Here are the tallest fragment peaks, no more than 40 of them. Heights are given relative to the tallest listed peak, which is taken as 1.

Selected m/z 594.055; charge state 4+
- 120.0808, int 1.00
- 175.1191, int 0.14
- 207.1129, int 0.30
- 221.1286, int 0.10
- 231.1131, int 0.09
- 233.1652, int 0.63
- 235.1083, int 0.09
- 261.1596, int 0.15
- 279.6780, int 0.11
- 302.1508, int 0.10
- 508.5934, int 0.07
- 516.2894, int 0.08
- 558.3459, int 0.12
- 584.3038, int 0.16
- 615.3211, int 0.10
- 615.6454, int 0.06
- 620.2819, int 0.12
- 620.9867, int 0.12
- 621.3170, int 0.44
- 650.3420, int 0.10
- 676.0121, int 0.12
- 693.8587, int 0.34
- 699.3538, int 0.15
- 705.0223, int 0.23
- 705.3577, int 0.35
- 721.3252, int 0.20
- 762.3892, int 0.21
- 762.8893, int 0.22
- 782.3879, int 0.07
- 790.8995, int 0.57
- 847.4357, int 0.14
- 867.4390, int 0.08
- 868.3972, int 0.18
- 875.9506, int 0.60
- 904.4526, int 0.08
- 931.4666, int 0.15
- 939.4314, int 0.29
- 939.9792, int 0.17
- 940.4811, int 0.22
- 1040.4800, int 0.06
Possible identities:
1. FLSFQGLGHSANAQELDQVRR: 99%
PTMs: none
Calculated monoisotopic mass: 2372.1985 Da
Bonds covered: 11 of 20
Protein's organism: Toxoplasma gondii
Neutral mass: 2372.191 Da
Interpreted peaks:
120.0808 → immonium F
233.1652 → a2
875.9506 → y16(2+)
790.8995 → y14(2+)
705.3577 → y19(3+) 13C
693.8587 → y12(2+)
207.1129 → internal SF-CO
705.0223 → y19(3+)
762.8893 → y13(2+) 13C
940.4811 → y17(2+) 13C
762.3892 → y13(2+)
939.9792 → y17(2+)
584.3038 → y16(3+)
931.4666 → y17-NH3(2+)
261.1596 → b2
175.1191 → y1
847.4357 → y15(2+)
676.0121 → y18(3+)
558.3459 → y4
279.6780 → y4(2+)
650.3420 → y11(2+)
235.1083 → internal SF
867.4390 → y16-NH3(2+)
508.5934 → y13(3+)
782.3879 → y14-NH3(2+)
Probably co-isolated: FTAFTGWDSR (2+), giving y5 620.2819, y6 721.3252, y7 868.3972, y8 939.4314, y9 1040.4800

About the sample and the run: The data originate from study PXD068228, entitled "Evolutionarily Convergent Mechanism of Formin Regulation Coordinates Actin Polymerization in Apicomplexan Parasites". Species: Toxoplasma gondii ME49. Bead-bound proteins boiled in reducing buffer, partly separated on 12% Bis-Tris gel, Coomassie-stained, excised, reduced, alkylated, trypsin-digested in gel; 2 h C18 nanoLC on Orbitrap Eclipse, data-dependent HCD MS2. Sample conditions: strain: ME49; extract: in-gel tryptic digest. Digestion was done with trypsin. Tandem mass spectra were obtained on Orbitrap Eclipse.